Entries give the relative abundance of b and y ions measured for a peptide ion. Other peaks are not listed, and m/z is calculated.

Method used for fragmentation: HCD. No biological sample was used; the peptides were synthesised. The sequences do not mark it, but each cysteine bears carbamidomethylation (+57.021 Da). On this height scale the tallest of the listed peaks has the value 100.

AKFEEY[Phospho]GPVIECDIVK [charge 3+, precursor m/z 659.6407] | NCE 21
147.113 (15) (y_1)
200.139 (2) (b_2)
246.181 (6) (y_2)
382.186 (6) (y_6(2+))
438.728 (65) (y_7(2+))
453.176 (12) (b_7(2+))
474.292 (3) (y_4)
501.702 (40) (b_8(2+))
536.789 (29) (y_9(2+))
551.236 (37) (b_9(2+))
565.300 (5) (y_10(2+))
607.778 (25) (b_10(2+))
634.323 (35) (y_5)
672.300 (10) (b_11(2+))
686.815 (2) (y_11(2+))
763.365 (85) (y_6)
809.828 (6) (b_13(2+))
866.370 (8) (b_14(2+))
876.450 (100) (y_7)
905.344 (57) (b_7)
915.905 (8) (b_15(2+))
975.518 (13) (y_8)
1101.465 (70) (b_9)
1214.549 (8) (b_10)

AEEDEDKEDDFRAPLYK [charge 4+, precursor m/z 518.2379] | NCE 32
147.113 (28) (y_1)
201.087 (26) (b_2)
310.176 (15) (y_2)
330.130 (1) (b_3)
447.763 (100) (y_7(2+))
461.242 (1) (y_11(3+))
499.584 (3) (y_12(3+))
505.277 (6) (y_8(2+))
520.313 (2) (y_4)
542.598 (2) (y_13(3+))
562.790 (5) (y_9(2+))
580.941 (12) (y_14(3+))
591.350 (3) (y_5)
623.955 (20) (y_15(3+))
627.312 (13) (y_10(2+))
666.969 (10) (y_16(3+))
691.359 (9) (y_11(2+))
748.873 (9) (y_12(2+))
813.394 (5) (y_13(2+))
870.907 (9) (y_14(2+))
894.520 (2) (y_7)

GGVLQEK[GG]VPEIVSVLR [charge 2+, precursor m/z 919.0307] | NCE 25
175.119 (3) (y_1)
214.119 (7) (b_3)
288.203 (4) (y_2)
327.203 (7) (b_4)
387.271 (1) (y_3)
455.261 (5) (b_5)
474.303 (7) (y_4)
573.372 (6) (y_5)
584.304 (7) (b_6)
686.456 (4) (y_6)
691.904 (2) (y_11(2+))
755.933 (11) (y_12(2+))
812.475 (13) (y_13(2+))
815.499 (1) (y_7)
826.442 (14) (b_7)
862.009 (19) (y_14(2+))
890.520 (4) (y_15(2+))
912.551 (100) (y_8)
925.510 (45) (b_8)
1011.620 (29) (y_9)
1151.605 (2) (b_10)
1253.758 (17) (y_10)
1264.690 (4) (b_11)
1363.758 (4) (b_12)
1382.800 (19) (y_11)
1510.859 (7) (y_12)
1549.858 (1) (b_14)
1662.943 (1) (b_15)

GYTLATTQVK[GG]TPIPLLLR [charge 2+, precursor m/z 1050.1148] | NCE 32
175.119 (11) (y_1)
221.092 (8) (b_2)
288.203 (6) (y_2)
322.140 (38) (b_3)
401.287 (5) (y_3)
435.224 (11) (b_4)
506.261 (9) (b_5)
514.371 (3) (y_4)
607.309 (6) (b_6)
611.424 (59) (y_5)
708.356 (3) (b_7)
724.508 (2) (y_6)
821.561 (75) (y_7)
833.007 (2) (y_14(2+))
836.415 (4) (b_8)
922.608 (63) (y_8)
935.483 (6) (b_9)
1164.746 (100) (y_9)
1177.621 (4) (b_10)
1263.815 (56) (y_10)
1278.669 (4) (b_11)
1391.873 (42) (y_11)
1492.921 (39) (y_12)
1593.969 (37) (y_13)
1665.006 (21) (y_14)
1778.090 (3) (y_15)

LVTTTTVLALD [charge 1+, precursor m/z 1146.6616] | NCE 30
213.160 (74) (b_2)
247.129 (18) (y_2)
314.207 (90) (b_3)
415.255 (87) (b_4)
516.303 (41) (b_5)
617.350 (100) (b_6)
716.419 (62) (b_7)
829.503 (26) (b_8)
900.540 (23) (b_9)

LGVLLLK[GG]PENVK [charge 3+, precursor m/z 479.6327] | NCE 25
147.113 (2) (y_1)
171.113 (6) (b_2)
270.181 (18) (b_3)
293.663 (19) (y_5(2+))
360.224 (3) (y_3)
383.265 (17) (b_4)
414.732 (23) (y_6(2+))
426.289 (2) (b_7(2+))
471.274 (17) (y_7(2+))
489.267 (2) (y_4)
496.349 (20) (b_5)
527.816 (15) (y_8(2+))
584.358 (13) (y_9(2+))
586.320 (100) (y_5)
609.433 (9) (b_6)
633.893 (6) (y_10(2+))
662.403 (15) (y_11(2+))
828.457 (11) (y_6)
851.571 (2) (b_7)
941.541 (7) (y_7)
1054.625 (2) (y_8)